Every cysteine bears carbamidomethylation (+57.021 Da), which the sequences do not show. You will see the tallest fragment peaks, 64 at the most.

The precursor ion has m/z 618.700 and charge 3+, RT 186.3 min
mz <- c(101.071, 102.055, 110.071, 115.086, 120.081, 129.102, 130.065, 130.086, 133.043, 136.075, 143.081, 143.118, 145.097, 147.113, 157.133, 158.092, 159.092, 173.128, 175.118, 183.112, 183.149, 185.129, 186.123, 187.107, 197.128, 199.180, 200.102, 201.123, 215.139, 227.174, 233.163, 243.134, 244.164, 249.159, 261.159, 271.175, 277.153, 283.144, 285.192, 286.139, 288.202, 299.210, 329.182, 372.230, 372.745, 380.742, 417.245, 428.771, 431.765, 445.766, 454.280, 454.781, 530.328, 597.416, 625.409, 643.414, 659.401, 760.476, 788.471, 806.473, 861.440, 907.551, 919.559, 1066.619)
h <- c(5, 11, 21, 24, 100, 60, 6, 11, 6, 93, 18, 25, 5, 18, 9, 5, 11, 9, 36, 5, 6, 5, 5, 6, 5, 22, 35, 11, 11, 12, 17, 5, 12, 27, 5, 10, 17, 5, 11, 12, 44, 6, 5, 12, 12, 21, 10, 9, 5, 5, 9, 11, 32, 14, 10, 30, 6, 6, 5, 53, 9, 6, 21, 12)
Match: RLKNLYFLYLIELR
Posterior probability: 90%
Mods: none
Molecular formula: C90H144N22O20
Matched intensity: 57%
Bond coverage: 9 of 13
Observed mass: 1853.078 Da
Matched peaks: 102.055 [E immonium], 120.081 [F immonium], 136.075 [Y immonium], 158.092 [y1-NH3+], 175.118 [y1+], 199.180 [int(LI-CO)], 215.139 [int(IE-CO)], 227.174 [int(LI)], 233.163 [int(FL-CO)], 243.134 [int(IE)], 249.159 [int(LY-CO)], 261.159 [int(FL)], 271.175 [y2-NH3+], 277.153 [int(LY)], 288.202 [y2+], 417.245 [y3+], 530.328 [y4+], 597.416 [a5+], 625.409 [b5+], 643.414 [y5+], 760.476 [a6+], 788.471 [b6+], 806.473 [y6+], 919.559 [y7+], 1066.619 [y8+]

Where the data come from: The origin of the sample is Homo sapiens. Sample details: material: primary fibroblasts; treatment: interleukin 1-beta; extract: cytoplasmic fraction; method: Q Exactive, data-dependent, label-free. Proteolytic enzyme: trypsin. Acquired with HCD fragmentation.